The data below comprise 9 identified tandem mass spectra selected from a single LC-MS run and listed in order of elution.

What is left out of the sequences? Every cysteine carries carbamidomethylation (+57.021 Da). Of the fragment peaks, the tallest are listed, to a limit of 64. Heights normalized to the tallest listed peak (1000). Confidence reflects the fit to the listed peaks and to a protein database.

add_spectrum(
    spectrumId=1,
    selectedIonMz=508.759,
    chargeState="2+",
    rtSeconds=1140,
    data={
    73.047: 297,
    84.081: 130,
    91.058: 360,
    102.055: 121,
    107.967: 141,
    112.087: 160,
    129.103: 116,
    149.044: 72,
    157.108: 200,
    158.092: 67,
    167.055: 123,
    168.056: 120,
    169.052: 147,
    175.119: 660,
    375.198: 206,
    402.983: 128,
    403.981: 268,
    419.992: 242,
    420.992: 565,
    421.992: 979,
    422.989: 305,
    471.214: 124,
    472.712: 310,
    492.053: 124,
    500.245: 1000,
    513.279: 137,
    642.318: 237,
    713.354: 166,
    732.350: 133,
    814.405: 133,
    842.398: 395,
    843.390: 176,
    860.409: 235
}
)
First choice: RQVEEAER
ID confidence: 0.99
Molecular formula: C40H69N15O16; Share of listed intensity explained: 47%; Protein: Plectin (PLEC, Q15149); Order not shown by the fragments: V3-E4
Annotated peaks: 500.245 is precursor-NH3++; 175.119 is y1+; 842.398 is b7+; 642.318 is b5+; 860.409 is y7+; 375.198 is y3+; 157.108 is y1-H2O+; 843.390 is y7-NH3+; 713.354 is b6+; 112.087 is R-NH3 immonium; 513.279 is b4+; 732.350 is y6+; 814.405 is a7+; 102.055 is E immonium; 158.092 is y1-NH3+

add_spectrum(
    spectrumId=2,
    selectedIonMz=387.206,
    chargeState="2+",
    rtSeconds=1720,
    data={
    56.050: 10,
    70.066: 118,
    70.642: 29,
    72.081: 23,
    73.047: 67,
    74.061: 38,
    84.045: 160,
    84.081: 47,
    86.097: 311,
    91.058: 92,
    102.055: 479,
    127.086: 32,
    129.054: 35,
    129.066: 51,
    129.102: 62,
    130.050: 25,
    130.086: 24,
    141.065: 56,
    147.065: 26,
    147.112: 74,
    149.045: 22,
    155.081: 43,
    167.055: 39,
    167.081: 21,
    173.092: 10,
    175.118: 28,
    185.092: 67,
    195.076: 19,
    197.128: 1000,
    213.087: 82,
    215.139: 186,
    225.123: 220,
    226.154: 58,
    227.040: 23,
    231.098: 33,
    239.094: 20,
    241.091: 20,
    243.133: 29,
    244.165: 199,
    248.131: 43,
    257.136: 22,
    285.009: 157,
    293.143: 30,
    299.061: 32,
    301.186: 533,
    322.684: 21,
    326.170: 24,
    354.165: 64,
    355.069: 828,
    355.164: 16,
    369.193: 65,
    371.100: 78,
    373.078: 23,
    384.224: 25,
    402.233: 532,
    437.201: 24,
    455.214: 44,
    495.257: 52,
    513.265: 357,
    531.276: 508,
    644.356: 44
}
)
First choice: ELETGPK
ID confidence: 0.99
Molecular formula: C33H56N8O13; Share of listed intensity explained: 59%; Protein: Src substrate cortactin (CTTN, Q14247); Order not shown by the fragments: none
Annotated peaks: 301.186 is y3+; 402.233 is y4+; 531.276 is y5+; 102.055 is a1+; 513.265 is y5-H2O+; 86.097 is L/I immonium; 225.123 is b2-H2O+; 244.165 is y2+; 215.139 is a2+; 84.045 is E-H2O immonium; 70.066 is P immonium; 213.087 is int(ET-H2O); 147.112 is y1+; 354.165 is b3-H2O+; 129.102 is y1-H2O+; 226.154 is y2-H2O+; 84.081 is K-NH3 immonium; 644.356 is y6+; 455.214 is b4-H2O+; 155.081 is int(GP); 74.061 is T immonium; 231.098 is int(ET); 127.086 is int(GP-CO); 243.133 is b2+; 384.224 is y4-H2O+; 130.086 is y1-NH3+; 257.136 is y5-H2O++; 322.684 is y6++

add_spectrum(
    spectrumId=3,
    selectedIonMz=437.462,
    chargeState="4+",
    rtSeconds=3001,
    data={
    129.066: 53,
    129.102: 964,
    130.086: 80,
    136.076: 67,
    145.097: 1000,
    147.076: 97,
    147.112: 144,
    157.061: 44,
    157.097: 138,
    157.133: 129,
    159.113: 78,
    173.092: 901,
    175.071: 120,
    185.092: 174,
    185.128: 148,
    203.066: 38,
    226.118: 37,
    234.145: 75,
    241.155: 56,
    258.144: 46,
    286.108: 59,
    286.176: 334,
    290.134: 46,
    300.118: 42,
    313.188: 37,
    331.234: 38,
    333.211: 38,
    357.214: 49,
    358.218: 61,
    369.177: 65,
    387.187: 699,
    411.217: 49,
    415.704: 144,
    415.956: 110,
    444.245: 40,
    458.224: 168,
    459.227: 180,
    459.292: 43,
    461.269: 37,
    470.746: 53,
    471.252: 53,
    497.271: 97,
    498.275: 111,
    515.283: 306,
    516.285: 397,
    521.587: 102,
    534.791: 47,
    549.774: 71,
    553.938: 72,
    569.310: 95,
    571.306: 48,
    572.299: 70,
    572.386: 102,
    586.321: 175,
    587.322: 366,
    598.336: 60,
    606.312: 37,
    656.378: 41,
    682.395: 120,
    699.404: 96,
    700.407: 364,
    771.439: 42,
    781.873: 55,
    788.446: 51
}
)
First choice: SPSDEYKDNLHQVSK
ID confidence: 0.90
Molecular formula: C74H115N21O28; Share of listed intensity explained: 25%; Protein: mRNA turnover protein 4 homolog (MRTO4, Q9UKD2); Order not shown by the fragments: S3-E5, D8-L10
Annotated peaks: 129.102 is y1-H2O+; 185.092 is b2+; 147.112 is y1+; 415.704 is y14++++; 157.097 is a2+; 415.956 is y14++++ M+1; 521.587 is y13+++; 130.086 is y1-NH3+; 234.145 is y2+; 553.938 is y14+++; 136.076 is Y immonium; 598.336 is y5+; 781.873 is y13++; 470.746 is y8++; 411.217 is y10+++; 534.791 is y9++; 444.245 is y4-NH3+; 333.211 is y3+; 461.269 is y4+

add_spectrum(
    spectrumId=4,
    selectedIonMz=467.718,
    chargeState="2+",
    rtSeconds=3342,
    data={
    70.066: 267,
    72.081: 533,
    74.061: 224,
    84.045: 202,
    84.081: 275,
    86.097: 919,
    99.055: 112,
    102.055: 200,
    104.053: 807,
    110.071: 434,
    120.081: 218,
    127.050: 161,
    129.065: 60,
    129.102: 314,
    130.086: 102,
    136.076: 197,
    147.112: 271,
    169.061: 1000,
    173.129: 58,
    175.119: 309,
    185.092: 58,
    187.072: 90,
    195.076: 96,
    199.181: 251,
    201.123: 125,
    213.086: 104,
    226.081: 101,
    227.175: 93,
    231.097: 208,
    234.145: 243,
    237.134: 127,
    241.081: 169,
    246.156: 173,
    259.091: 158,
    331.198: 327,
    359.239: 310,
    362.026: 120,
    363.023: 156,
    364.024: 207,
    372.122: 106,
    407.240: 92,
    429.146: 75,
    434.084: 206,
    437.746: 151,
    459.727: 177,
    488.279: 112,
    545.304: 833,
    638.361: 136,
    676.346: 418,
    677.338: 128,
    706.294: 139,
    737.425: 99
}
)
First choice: EEMGELAR
ID confidence: 0.99
Molecular formula: C37H63N11O15S; Share of listed intensity explained: 40%; Protein: Unconventional myosin-XVIIIa (MYO18A, Q92614); Order not shown by the fragments: none
Annotated peaks: 86.097 is L/I immonium; 545.304 is y5+; 104.053 is M immonium; 676.346 is y6+; 359.239 is y3+; 175.119 is y1+; 231.097 is a2+; 84.045 is E-H2O immonium; 102.055 is a1+; 246.156 is y2+; 241.081 is b2-H2O+; 259.091 is b2+; 488.279 is y4+; 372.122 is b3-H2O+; 429.146 is b4-H2O+

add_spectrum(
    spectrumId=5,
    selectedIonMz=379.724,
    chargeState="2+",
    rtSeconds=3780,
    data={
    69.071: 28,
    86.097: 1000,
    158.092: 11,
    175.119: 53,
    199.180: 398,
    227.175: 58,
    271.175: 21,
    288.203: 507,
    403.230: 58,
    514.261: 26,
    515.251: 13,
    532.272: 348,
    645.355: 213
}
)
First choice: LIPGSSGK
ID confidence: 0.90
Molecular formula: C33H59N9O11; Share of listed intensity explained: 75%; Protein: G protein-regulated inducer of neurite outgrowth 1 (GPRIN1, Q7Z2K8); Order not shown by the fragments: P3-K8
Annotated peaks: 86.097 is L/I immonium; 199.180 is a2+; 532.272 is y6+; 645.355 is y7+; 227.175 is b2+; 514.261 is y6-H2O+; 515.251 is y6-NH3+

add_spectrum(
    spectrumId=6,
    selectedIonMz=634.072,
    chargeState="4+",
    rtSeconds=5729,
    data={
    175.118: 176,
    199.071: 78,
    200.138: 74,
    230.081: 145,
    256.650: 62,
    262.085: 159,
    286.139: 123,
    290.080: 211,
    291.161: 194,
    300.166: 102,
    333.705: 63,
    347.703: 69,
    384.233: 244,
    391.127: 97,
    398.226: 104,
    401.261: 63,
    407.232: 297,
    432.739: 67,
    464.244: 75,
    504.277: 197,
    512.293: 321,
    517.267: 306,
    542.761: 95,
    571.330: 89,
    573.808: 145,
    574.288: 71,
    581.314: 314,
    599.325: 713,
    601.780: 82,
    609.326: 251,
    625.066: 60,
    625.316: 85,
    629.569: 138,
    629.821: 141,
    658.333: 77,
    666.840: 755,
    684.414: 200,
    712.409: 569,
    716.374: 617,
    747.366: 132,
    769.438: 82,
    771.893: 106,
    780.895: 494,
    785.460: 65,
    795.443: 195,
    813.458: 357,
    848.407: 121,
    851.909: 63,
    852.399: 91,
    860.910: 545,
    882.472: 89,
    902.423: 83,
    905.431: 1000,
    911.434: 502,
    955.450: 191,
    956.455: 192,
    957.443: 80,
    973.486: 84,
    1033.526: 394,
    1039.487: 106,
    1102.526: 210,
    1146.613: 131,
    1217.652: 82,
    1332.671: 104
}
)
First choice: RQVQSLTCEVDALKGTNESLER
ID confidence: 0.99
Molecular formula: C103H177N33O39S; Share of listed intensity explained: 89%; Protein: Vimentin (VIM, P08670); Order not shown by the fragments: R1-V3, N17-E18, S19-E21
Annotated peaks: 905.431 is y8+; 666.840 is y12++; 599.325 is b5+; 716.374 is y13++; 712.409 is b6+; 860.910 is y15++; 911.434 is y16++; 780.895 is y14++; 1033.526 is y9+; 813.458 is b7+; 512.293 is b4+; 581.314 is b5-H2O+; 517.267 is y9++; 407.232 is b7++; 609.326 is y11++; 384.233 is b3+; 290.080 is int(CE); 1102.526 is b9+; 684.414 is a6+; 504.277 is y4+; 795.443 is b7-H2O+; 291.161 is b5-H2O++; 956.455 is b8-NH3+; 175.118 is y1+; 262.085 is int(TC); 573.808 is y10++; 629.821 is precursor-NH3++++; 629.569 is precursor-H2O++++; 747.366 is y6+; 1146.613 is y10+; 286.139 is int(VDA); 848.407 is y7+; 771.893 is y14-H2O++; 1332.671 is y12+; 398.226 is b7-H2O++; 300.166 is b5++; 391.127 is int(TCE); 542.761 is b9-H2O++; 852.399 is y15-NH3++; 571.330 is a5+; 973.486 is b8+; 902.423 is y16-H2O++; 1217.652 is y11+; 658.333 is y12-NH3++; 347.703 is b6-H2O++; 785.460 is a7+; 851.909 is y15-H2O++; 256.650 is b4++

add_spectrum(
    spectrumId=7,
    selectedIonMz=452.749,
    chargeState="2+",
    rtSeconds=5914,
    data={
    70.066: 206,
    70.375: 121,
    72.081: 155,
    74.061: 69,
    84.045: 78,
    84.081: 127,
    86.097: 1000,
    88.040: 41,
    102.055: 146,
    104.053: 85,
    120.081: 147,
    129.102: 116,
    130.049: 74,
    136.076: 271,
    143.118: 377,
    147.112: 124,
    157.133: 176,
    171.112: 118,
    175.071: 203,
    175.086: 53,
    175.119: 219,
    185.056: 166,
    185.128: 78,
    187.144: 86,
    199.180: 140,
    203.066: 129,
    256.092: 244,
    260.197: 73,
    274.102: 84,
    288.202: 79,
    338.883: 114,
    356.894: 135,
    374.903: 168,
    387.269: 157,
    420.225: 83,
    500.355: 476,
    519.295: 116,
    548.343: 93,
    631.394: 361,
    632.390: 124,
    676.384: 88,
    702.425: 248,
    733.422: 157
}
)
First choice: DSAMLVLR
ID confidence: 0.99
Molecular formula: C38H69N11O12S; Share of listed intensity explained: 50%; Protein: Nucleoporin NUP188 (NUP188, Q5SRE5); Order not shown by the fragments: D1-S2
Annotated peaks: 86.097 is L/I immonium; 500.355 is y4+; 631.394 is y5+; 702.425 is y6+; 256.092 is b3-H2O+; 175.119 is y1+; 175.071 is a2+; 185.056 is b2-H2O+; 387.269 is y3+; 72.081 is V immonium; 203.066 is b2+; 104.053 is M immonium; 274.102 is b3+; 288.202 is y2+; 88.040 is a1+

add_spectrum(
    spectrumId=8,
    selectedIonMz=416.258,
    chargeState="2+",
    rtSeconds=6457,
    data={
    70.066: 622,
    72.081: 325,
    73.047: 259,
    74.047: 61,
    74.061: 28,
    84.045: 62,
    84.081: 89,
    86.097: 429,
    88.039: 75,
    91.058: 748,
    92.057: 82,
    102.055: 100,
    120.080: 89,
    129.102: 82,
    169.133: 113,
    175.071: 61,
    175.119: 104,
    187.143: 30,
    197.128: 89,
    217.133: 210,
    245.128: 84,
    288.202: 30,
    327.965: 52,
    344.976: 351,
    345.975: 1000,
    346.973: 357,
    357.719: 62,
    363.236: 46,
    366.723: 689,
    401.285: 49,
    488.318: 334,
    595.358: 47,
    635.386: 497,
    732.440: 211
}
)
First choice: VPFSLLR
ID confidence: 0.99
Molecular formula: C40H66N10O9; Share of listed intensity explained: 53%; Protein: Heat shock protein beta-1 (HSPB1, P04792); Order not shown by the fragments: none
Annotated peaks: 366.723 is y6++; 70.066 is P immonium; 635.386 is y5+; 86.097 is L/I immonium; 488.318 is y4+; 72.081 is V immonium; 732.440 is y6+; 217.133 is int(PF-CO); 169.133 is a2+; 175.119 is y1+; 197.128 is b2+; 120.080 is F immonium; 245.128 is int(PF); 357.719 is y6-H2O++; 401.285 is y3+; 288.202 is y2+

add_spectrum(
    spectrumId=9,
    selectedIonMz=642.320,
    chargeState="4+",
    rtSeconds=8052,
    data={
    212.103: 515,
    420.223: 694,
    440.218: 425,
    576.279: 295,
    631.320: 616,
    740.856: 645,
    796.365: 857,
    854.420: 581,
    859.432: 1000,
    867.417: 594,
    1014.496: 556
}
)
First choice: KYQPNIDVQESIHFLESEFSR
ID confidence: 0.90
Molecular formula: C115H172N30O37; Share of listed intensity explained: 81%; Protein: CD109 antigen (CD109, Q6YHK3); Order not shown by the fragments: K1-Q3, P4-N5, I6-D7, V8-Q9, E10-I12, L15-R21
Annotated peaks: 859.432 is b7+; 420.223 is b3+; 740.856 is y12++; 631.320 is b5+; 867.417 is y7+; 854.420 is y14++; 1014.496 is y8+; 212.103 is int(PN); 576.279 is y9++

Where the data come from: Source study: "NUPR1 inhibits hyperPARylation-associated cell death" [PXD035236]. Species: Homo sapiens. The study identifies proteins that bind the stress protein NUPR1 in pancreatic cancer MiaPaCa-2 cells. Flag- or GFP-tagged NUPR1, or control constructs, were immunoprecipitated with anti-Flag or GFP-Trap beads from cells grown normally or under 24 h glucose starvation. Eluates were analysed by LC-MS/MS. Proteolytic enzyme: trypsin. For these measurements the instrument was Q Exactive Plus and fragmentation was done by HCD.